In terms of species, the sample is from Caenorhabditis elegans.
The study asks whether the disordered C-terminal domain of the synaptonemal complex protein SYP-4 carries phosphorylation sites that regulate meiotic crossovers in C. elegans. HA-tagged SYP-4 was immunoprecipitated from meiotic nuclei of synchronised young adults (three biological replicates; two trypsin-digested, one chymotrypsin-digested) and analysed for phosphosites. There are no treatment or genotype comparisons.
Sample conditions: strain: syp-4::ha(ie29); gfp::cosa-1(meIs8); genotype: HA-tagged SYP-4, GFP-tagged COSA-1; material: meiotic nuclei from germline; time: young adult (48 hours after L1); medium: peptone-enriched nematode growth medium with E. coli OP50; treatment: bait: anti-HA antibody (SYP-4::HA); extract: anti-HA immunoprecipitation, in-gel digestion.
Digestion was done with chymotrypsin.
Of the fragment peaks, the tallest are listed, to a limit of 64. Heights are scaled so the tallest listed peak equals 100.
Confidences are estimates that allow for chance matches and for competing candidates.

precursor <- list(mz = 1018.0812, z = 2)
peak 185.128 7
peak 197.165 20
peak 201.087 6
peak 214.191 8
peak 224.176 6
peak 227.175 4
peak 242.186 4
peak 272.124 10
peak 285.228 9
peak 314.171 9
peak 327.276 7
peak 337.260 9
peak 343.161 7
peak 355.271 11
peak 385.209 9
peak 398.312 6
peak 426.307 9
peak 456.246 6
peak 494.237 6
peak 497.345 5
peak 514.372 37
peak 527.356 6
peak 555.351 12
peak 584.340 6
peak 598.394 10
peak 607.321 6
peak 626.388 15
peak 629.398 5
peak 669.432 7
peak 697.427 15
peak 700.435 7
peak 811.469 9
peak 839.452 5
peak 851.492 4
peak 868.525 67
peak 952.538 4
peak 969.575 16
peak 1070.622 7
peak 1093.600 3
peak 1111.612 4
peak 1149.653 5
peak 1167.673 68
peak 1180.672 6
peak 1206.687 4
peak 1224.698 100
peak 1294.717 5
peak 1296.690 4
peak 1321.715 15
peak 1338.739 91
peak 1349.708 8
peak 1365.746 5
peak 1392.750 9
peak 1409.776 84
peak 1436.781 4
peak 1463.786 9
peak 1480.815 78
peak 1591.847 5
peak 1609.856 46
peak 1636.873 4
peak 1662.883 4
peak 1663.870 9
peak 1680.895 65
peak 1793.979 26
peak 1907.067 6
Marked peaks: [(514.372, "y4"), (629.398, "y5 +D"), (700.435, "y6 +A"), (868.525, "y8 +PA"), (969.575, "y9 +T"), (1070.622, "y10 +T"), (1167.673, "y11 +P"), (584.340, "y11++"), (1224.698, "y12 +G"), (1338.739, "y13 +N"), (1409.776, "y14 +A"), (1480.815, "y15 +A"), (1609.856, "y16 +E"), (1680.895, "y17 +A"), (1793.979, "y18 +I"), (1907.067, "y19 +I"), (242.186, "b2 +KI"), (355.271, "b3 +I"), (426.307, "b4 +A"), (555.351, "b5 +E"), (626.388, "b6 +A"), (697.427, "b7 +A"), (811.469, "b8 +N"), (839.452, "b17++"), (952.538, "b19++ +IL"), (227.175, "y2-H2O"), (497.345, "y4-NH3"), (851.492, "y8-NH3"), (1206.687, "y12-H2O"), (1321.715, "y13-NH3"), (1392.750, "y14-NH3"), (1463.786, "y15-NH3"), (1591.847, "y16-H2O"), (1662.883, "y17-H2O"), (1663.870, "y17-NH3"), (224.176, "b2-H2O"), (337.260, "b3-H2O"), (214.191, "a2"), (327.276, "a3"), (398.312, "a4"), (527.356, "a5"), (598.394, "a6"), (669.432, "a7"), (185.128, "internal-IA"), (201.087, "internal-AE"), (272.124, "internal-AEA"), (314.171, "internal-IAE"), (343.161, "internal-AEAA"), (385.209, "internal-IAEA")]
Sequence: KIIAEAANGPTTPAADRILL, probability 99%
Modifications: none
Formula: C90H155N25O28
Theoretical neutral mass: 2034.1473 Da
Precursor mass error: +0.2 ppm
Matched intensity: 91%
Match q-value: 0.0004
Protein: Glutamate dehydrogenase (gdh-1, Q23621)
Taxon: Caenorhabditis elegans
Observed mass: 2034.148 Da
Cleavage: one end was not made by the enzyme